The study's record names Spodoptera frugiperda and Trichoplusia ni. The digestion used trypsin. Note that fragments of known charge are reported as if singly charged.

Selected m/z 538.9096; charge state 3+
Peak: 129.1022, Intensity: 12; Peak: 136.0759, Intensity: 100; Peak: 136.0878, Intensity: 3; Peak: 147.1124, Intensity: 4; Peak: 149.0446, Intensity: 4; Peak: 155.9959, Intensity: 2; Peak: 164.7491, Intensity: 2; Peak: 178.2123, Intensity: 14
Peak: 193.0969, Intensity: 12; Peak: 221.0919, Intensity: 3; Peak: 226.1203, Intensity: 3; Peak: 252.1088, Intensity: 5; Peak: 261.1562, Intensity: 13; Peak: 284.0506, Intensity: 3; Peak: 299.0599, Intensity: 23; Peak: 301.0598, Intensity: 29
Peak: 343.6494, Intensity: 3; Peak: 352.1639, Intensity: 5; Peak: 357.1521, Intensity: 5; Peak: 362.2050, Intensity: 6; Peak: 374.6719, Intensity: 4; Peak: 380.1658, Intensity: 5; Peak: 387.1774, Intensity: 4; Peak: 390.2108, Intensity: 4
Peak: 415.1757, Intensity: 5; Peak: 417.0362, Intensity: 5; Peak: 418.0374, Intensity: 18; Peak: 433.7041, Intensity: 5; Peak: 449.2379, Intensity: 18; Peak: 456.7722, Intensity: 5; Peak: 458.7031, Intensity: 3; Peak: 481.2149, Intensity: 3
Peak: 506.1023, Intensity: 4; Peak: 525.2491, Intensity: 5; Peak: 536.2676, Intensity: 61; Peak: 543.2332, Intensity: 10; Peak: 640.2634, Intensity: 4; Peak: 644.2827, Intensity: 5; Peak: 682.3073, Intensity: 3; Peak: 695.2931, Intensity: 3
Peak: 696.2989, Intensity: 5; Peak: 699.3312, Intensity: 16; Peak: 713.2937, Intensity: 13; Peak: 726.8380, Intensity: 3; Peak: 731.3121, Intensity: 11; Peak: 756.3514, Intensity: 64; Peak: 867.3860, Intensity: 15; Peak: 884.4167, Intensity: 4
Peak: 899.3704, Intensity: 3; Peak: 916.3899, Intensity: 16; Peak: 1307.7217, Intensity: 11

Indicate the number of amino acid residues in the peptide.
Peptide length = 15 residues.

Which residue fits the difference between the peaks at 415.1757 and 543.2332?
For a gap of 128.0575, the match is glutamine (Q), with residue mass 128.0586.

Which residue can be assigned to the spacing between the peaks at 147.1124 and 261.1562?
With a residue mass of 114.0429, asparagine (N) matches the gap of 114.0438.

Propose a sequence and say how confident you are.
YGGHQTSQGYSSTNK [0.99]

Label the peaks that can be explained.
- 129.1022: y1-H2O
- 136.0759: Imm-Y
- 147.1124: y1
- 193.0969: a2
- 221.0919: b2
- 252.1088: internal GGH
- 261.1562: y2
- 357.1521: b7-H2O²⁺
- 362.2050: y3
- 380.1658: internal GGHQ
- 387.1774: a4
- 415.1757: b4
- 433.7041: y8-H2O²⁺
- 449.2379: y4
- 458.7031: b9²⁺
- 536.2676: y5
- 543.2332: b5
- 644.2827: b6
- 682.3073: y6-NH3
- 699.3312: y6
- 713.2937: b7-H2O
- 731.3121: b7
- 756.3514: y7
- 867.3860: y8-NH3
- 884.4167: y8
- 899.3704: b9-NH3
- 916.3899: b9

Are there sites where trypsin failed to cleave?
Zero.